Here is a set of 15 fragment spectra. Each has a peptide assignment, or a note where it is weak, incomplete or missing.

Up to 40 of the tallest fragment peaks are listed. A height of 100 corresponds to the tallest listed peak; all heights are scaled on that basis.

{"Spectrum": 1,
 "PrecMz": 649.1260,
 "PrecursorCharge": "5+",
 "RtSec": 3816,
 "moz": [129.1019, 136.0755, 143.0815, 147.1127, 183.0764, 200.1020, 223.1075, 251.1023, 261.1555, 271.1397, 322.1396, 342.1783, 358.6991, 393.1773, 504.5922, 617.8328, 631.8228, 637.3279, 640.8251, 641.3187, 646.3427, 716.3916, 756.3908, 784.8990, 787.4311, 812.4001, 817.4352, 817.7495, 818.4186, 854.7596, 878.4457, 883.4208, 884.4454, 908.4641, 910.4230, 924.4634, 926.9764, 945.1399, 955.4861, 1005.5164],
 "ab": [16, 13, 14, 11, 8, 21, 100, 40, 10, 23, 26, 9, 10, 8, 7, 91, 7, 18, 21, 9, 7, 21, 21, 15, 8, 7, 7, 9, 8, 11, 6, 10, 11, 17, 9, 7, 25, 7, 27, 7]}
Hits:
* SYAAQAAQAAYH(cam)VPPFPPHQQHAPATSVNK - very weak, 25%
Marked peaks: 129.10 is y1-H2O, 136.08 is immonium Y, 143.08 is internal AA, 147.11 is y1, 200.10 is internal AQ, 223.11 is a2, 251.10 is b2, 261.16 is y2, 271.14 is internal AAQ, 322.14 is b3, 342.18 is internal PPF, 358.70 is y7^2, 393.18 is b4, 504.59 is y14^3, 716.39 is y7, 756.39 is y14^2, 787.43 is y8, 817.75 is y22^3, 878.45 is y16^2, 926.98 is y17^2

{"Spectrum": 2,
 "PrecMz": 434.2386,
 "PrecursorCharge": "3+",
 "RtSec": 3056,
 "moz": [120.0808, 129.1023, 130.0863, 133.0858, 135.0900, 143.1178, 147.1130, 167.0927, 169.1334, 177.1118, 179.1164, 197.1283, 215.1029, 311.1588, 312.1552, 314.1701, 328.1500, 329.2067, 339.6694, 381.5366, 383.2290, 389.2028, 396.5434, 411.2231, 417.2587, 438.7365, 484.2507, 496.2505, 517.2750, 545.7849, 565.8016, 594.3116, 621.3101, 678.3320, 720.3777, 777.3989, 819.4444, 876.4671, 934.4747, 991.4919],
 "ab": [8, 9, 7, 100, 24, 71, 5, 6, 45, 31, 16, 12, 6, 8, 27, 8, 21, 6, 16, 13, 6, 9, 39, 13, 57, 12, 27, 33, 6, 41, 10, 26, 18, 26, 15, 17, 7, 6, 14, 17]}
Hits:
* LPVDVVH(cam)RPPD - moderate, 75%
Marked peaks: 312.16 is internal PVD, 314.17 is internal VDV, 328.15 is y3, 339.67 is y5^2, 389.20 is y6^2, 396.54 is y10^3, 411.22 is internal PVDV, 438.74 is y7^2, 484.25 is y4, 496.25 is y8^2, 545.78 is y9^2, 594.31 is y10^2, 678.33 is y5, 777.40 is y6, 876.47 is y7, 991.49 is y8

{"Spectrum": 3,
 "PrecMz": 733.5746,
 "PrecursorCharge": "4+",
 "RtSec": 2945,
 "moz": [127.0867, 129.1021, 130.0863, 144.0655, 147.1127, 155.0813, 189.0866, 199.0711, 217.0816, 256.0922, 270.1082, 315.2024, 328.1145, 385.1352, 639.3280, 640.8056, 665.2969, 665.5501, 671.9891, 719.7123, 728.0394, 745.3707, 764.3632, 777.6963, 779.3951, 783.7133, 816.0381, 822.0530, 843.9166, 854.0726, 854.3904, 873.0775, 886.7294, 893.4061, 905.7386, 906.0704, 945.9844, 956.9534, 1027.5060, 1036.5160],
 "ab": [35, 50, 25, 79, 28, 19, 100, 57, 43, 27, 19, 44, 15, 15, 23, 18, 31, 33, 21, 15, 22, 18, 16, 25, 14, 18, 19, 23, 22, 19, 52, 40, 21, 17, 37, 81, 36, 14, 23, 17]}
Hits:
* DTGPDDTTDTKEESSVEATVTRNS(ph)PAK - very weak, 35%
* DTGPDDTTDTKEESS(ph)VEATVTRNSPAK - very weak, 20%
* DTGPDDTTDTKEES(ph)SVEATVTRNSPAK - very weak, 15%
The fragments leave the site open.
Marked peaks (first sequence): 127.09 is internal GP-CO, 129.10 is y1-H2O, 130.09 is y1-NH3, 147.11 is y1, 155.08 is internal GP, 189.09 is a2, 199.07 is b2-H2O, 217.08 is b2, 256.09 is b3-H2O, 270.11 is internal GPD, 315.20 is y3, 328.11 is internal PDD, 385.14 is internal GPDD, 665.30 is y24^4, 665.55 is y24^4 M+1, 671.99 is y18^3, 777.70 is y21^3, 779.40 is y15-H3PO4^2, 816.04 is y22^3, 843.92 is y16-H3PO4^2, 886.73 is y24^3, 905.74 is y25^3, 906.07 is y25^3 M+1, 956.95 is y17^2

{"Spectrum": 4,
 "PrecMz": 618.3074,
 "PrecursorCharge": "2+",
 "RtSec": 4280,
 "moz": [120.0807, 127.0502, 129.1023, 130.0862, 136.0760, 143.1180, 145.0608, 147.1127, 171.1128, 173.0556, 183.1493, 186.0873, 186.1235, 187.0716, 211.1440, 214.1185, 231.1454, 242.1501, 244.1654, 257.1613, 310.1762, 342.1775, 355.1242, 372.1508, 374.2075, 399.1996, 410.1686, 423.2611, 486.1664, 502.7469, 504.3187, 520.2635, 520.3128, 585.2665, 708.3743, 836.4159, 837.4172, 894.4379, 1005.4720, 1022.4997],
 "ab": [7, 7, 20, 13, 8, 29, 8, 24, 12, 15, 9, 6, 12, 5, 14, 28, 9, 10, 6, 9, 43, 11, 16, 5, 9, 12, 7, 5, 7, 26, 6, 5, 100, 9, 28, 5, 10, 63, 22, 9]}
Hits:
* (carb)-GIQGEGMPLYK - strong, 90%
Formula: C54H86N14O17S
Marked peaks: 129.10 is y1-H2O, 130.09 is y1-NH3, 136.08 is immonium Y, 147.11 is y1, 183.15 is internal PL-CO, 186.09 is internal QG, 186.12 is a2, 187.07 is internal GE, 211.14 is internal PL, 214.12 is b2, 242.15 is internal IQ, 310.18 is y2, 342.18 is b3, 372.15 is internal QGEG, 374.21 is internal PLY, 399.20 is b4, 423.26 is y3, 502.75 is y9-H2O^2, 520.31 is y4, 585.27 is b6, 708.37 is y6, 837.42 is y7, 894.44 is y8, 1005.47 is y9-NH3, 1022.50 is y9

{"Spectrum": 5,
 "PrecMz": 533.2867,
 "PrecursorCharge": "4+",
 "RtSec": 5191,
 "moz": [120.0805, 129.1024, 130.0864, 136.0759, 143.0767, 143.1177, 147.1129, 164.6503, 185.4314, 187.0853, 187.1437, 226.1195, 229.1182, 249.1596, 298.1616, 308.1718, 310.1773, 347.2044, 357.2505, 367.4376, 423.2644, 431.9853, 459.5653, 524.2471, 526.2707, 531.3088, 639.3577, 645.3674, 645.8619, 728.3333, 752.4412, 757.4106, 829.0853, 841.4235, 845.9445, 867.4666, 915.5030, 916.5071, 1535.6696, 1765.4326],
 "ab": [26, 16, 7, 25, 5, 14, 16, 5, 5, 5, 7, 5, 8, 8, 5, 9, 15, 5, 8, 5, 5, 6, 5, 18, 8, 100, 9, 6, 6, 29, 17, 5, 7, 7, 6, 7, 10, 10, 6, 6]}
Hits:
* (cam)-IHTDFGIIDPRSGQILYK - very weak, 30%
* IH(cam)TDFGIIDPRSGQILYK - very weak, 5%
The fragments leave the site open.
Marked peaks (first sequence): 120.08 is immonium F, 129.10 is y1-H2O, 130.09 is y1-NH3, 136.08 is immonium Y, 143.12 is a1, 147.11 is y1, 229.12 is internal ID, 308.17 is b2, 310.18 is y2, 423.26 is y3, 524.25 is b4, 526.27 is b9-H2O^2, 531.31 is y9^2, 639.36 is internal PRSGQI, 645.37 is y11^2, 728.33 is b6, 841.42 is b7, 845.94 is b15-NH3^2

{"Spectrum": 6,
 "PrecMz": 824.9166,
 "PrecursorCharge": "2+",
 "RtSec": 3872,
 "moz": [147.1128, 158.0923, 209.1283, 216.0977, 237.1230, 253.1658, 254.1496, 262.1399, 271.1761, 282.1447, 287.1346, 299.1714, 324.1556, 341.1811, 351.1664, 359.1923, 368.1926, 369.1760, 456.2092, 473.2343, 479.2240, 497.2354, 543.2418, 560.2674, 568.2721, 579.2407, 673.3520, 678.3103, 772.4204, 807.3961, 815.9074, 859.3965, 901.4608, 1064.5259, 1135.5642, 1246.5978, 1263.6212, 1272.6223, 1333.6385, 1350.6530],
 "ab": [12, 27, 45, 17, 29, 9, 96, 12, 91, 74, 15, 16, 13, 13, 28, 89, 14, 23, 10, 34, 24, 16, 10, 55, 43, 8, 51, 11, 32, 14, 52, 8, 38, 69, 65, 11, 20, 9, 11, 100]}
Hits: unassigned

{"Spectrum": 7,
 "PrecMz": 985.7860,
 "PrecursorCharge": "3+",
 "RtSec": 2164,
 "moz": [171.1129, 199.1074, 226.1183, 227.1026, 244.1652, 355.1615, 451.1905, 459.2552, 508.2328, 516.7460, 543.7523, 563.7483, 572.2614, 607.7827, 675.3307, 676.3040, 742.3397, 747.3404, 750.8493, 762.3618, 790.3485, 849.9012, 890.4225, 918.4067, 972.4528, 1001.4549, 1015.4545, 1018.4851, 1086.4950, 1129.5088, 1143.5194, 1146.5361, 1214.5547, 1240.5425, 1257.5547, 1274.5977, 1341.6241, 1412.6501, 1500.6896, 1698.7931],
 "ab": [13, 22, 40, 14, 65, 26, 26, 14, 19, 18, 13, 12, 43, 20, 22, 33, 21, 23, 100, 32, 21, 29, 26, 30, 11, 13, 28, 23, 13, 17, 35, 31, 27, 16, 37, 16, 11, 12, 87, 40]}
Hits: unidentified

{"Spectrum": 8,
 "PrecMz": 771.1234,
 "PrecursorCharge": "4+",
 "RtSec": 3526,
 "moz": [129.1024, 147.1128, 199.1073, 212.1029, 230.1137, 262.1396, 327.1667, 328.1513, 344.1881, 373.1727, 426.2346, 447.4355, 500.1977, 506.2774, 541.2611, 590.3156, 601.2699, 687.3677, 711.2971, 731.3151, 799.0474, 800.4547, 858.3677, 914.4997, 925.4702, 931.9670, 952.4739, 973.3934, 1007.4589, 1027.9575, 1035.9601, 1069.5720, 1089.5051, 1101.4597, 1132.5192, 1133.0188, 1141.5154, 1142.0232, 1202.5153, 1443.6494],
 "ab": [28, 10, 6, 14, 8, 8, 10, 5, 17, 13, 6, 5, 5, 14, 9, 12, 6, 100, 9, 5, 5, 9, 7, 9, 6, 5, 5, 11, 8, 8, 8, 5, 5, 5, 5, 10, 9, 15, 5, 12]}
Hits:
* KDEPMEQDQTQIKPETN(deam)GPNLPTQVDK - strong, 90%
Formula: C129H209N35O50S
Marked peaks: 129.10 is y1-H2O, 147.11 is y1, 199.11 is internal PT, 212.10 is internal PN, 230.11 is internal QT, 262.14 is y2, 327.17 is internal PTQ, 328.15 is internal PET, 344.19 is y6^2, 373.17 is b3, 426.23 is internal NLPT, 500.20 is internal PETN(deam)G, 506.28 is y9^2, 541.26 is internal PTQVD, 590.32 is y5, 601.27 is b5, 687.37 is y6, 799.05 is b21^3, 800.45 is y7, 858.37 is b7, 914.50 is y8, 931.97 is y17-NH3^2, 973.39 is b8, 1007.46 is b17^2, 1035.96 is b18^2, 1101.46 is b9, 1132.52 is b20-H2O^2, 1133.02 is b20-NH3^2, 1141.52 is b20^2, 1142.02 is b20^2 M+1, 1202.52 is b10, 1443.65 is b12

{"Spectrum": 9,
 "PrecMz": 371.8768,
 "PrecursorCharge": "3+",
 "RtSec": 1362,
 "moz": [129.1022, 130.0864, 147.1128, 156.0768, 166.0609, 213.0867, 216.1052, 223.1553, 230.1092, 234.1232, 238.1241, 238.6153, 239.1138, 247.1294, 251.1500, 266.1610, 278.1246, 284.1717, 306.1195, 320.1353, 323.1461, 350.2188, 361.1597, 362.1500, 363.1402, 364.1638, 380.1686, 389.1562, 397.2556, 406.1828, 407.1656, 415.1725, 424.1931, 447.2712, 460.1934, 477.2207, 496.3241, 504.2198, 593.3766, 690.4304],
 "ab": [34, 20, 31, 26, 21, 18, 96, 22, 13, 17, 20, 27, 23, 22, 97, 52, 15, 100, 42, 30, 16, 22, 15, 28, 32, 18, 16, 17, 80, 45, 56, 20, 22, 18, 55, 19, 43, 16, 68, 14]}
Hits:
* QH(cam)TPPVLHK - weak, 50%
* (cam)-QHTPPVLHK - very weak, 20%
The fragments leave the site open.
Marked peaks (first sequence): 129.10 is y1-H2O, 130.09 is y1-NH3, 147.11 is y1, 223.16 is internal LH-CO, 251.15 is internal LH, 266.16 is y2-H2O, 284.17 is y2, 306.12 is b2-NH3, 323.15 is b2, 350.22 is internal VLH, 397.26 is y3, 406.18 is b3-H2O, 407.17 is b3-NH3, 424.19 is b3, 447.27 is internal PVLH, 496.32 is y4, 504.22 is b4-NH3, 593.38 is y5, 690.43 is y6

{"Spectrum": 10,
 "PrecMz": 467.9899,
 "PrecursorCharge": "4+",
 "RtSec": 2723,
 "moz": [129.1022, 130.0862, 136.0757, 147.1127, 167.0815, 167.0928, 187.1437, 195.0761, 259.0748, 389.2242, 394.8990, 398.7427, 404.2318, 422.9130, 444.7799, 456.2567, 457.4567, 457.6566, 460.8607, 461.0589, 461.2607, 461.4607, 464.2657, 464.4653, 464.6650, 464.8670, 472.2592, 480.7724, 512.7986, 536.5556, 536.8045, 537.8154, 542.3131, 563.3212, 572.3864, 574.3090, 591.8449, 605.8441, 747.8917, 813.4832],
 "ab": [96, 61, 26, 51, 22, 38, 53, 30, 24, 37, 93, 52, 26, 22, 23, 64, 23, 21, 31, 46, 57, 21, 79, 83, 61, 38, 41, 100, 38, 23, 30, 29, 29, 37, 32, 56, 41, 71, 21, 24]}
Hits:
* QM(ox)VC(cam)DVLH(cam)PGKPTVSK - very weak, 30%
* QM(ox)VC(cam)D(cam)VLHPGKPTVSK - very weak, 5%
The fragments leave the site open.
Marked peaks (first sequence): 129.10 is y1-H2O, 130.09 is y1-NH3, 147.11 is y1, 259.07 is b2-NH3, 747.89 is y13^2, 813.48 is y8

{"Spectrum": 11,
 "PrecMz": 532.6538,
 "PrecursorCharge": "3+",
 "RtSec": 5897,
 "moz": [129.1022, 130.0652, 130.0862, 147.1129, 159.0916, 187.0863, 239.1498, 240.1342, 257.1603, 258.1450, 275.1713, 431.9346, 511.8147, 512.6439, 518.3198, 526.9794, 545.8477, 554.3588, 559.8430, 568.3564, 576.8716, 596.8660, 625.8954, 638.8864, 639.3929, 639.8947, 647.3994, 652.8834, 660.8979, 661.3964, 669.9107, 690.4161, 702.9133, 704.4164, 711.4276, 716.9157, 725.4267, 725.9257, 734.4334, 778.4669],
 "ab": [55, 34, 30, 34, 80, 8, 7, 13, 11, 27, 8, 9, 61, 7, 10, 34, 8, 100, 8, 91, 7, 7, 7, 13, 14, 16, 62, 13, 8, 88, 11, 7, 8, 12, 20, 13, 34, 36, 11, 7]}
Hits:
* (carb)-RNIIRVLNLWQK - very weak, 25%
Marked peaks: 129.10 is y1-H2O, 130.09 is y1-NH3, 147.11 is y1, 159.09 is immonium W, 257.16 is y2-H2O, 258.15 is y2-NH3, 275.17 is y2, 511.81 is b8^2, 526.98 is precursor-NH3^3, 559.84 is b9-NH3^2, 568.36 is b9^2, 652.88 is b10-NH3^2, 661.40 is b10^2, 690.42 is y11-NH3^2, 716.92 is b11-NH3^2, 725.43 is b11^2, 725.93 is b11^2 M+1, 778.47 is b6-NH3

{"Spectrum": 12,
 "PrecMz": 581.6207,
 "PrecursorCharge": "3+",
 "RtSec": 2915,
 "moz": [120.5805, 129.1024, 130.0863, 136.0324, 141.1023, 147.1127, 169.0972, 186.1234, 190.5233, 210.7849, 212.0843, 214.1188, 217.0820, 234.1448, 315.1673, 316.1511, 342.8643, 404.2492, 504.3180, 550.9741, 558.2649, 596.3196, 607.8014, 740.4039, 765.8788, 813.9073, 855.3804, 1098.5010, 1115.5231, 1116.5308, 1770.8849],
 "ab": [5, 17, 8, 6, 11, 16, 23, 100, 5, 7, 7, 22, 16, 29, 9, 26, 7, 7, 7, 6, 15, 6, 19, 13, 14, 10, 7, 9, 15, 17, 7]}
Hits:
* NVTDVVNTC(cam)H(cam)AAGISK - moderate, 70%
Marked peaks: 129.10 is y1-H2O, 130.09 is y1-NH3, 147.11 is y1, 186.12 is a2, 214.12 is b2, 217.08 is internal TD, 234.14 is y2, 315.17 is b3, 316.15 is internal VTD, 404.25 is y4, 558.26 is y10^2, 607.80 is y11^2, 740.40 is y7, 1098.50 is y10-NH3, 1115.52 is y10, 1116.53 is y10 M+1

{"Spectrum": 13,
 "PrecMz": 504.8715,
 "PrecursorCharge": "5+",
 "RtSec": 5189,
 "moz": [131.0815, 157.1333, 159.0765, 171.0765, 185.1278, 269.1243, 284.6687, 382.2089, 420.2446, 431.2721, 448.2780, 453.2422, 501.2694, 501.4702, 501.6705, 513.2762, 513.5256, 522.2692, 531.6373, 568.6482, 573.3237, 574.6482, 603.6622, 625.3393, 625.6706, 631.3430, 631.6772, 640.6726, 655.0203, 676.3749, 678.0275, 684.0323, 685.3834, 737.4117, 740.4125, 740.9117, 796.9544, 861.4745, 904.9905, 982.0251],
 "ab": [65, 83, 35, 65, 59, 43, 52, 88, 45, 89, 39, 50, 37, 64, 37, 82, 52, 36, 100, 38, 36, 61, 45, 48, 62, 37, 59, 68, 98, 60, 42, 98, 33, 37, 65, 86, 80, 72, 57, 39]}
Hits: unassigned

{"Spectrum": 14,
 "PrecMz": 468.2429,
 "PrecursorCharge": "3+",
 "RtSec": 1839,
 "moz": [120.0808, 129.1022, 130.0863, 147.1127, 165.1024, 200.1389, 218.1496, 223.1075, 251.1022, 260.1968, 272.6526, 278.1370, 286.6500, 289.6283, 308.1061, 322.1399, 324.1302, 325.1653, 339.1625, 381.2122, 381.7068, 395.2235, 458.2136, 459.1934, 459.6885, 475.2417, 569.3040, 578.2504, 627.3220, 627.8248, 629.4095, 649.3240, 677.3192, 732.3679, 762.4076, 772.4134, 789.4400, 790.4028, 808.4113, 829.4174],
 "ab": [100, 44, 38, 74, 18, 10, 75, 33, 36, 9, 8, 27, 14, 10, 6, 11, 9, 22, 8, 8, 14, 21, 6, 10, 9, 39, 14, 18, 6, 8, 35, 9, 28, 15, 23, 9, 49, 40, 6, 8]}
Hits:
* FGRNPPYGEHVK with an M+2 precursor - very strong, 99%
Formula: C64H93N19O17
Marked peaks: 120.08 is immonium F, 129.10 is y1-H2O, 130.09 is y1-NH3, 147.11 is y1, 278.14 is b5-NH3^2, 286.65 is b5^2, 324.13 is internal GEH, 458.21 is b4-NH3, 475.24 is b4, 569.30 is y5, 627.32 is y11^2, 627.82 is y11^2 M+1, 732.37 is y6, 829.42 is y7

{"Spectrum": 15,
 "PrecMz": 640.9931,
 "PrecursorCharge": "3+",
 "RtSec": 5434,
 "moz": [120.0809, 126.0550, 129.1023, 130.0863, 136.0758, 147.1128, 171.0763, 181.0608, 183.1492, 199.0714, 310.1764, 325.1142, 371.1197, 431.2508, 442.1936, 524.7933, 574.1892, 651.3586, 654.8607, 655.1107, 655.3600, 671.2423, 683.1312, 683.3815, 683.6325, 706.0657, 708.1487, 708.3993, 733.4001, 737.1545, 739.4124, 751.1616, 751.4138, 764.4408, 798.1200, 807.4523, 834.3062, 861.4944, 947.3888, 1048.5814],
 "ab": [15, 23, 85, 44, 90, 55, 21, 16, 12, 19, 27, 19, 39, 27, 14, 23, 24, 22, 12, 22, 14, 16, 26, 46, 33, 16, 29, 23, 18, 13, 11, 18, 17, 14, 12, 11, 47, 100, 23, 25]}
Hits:
* (carb)-YHDDPYLIPLSNFRK - strong, 90%
Formula: C89H129N23O25
Marked peaks: 120.08 is immonium F, 129.10 is y1-H2O, 130.09 is y1-NH3, 136.08 is immonium Y, 147.11 is y1, 431.25 is y7^2, 574.19 is b4, 651.36 is y5, 671.24 is b5, 764.44 is y6, 834.31 is b6, 861.49 is y7, 947.39 is b7

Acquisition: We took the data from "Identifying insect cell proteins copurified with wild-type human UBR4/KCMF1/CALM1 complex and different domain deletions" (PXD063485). Species sampled: Trichoplusia ni. Sample conditions: strain: High Five cells; material: purified recombinant human UBR4/KCMF1/CALM1 complex with copurified insect proteins; extract: HisTrap affinity and size-exclusion purification. The digest was prepared with trypsin. Tandem mass spectra were obtained on Orbitrap Exploris 480 by means of HCD fragmentation.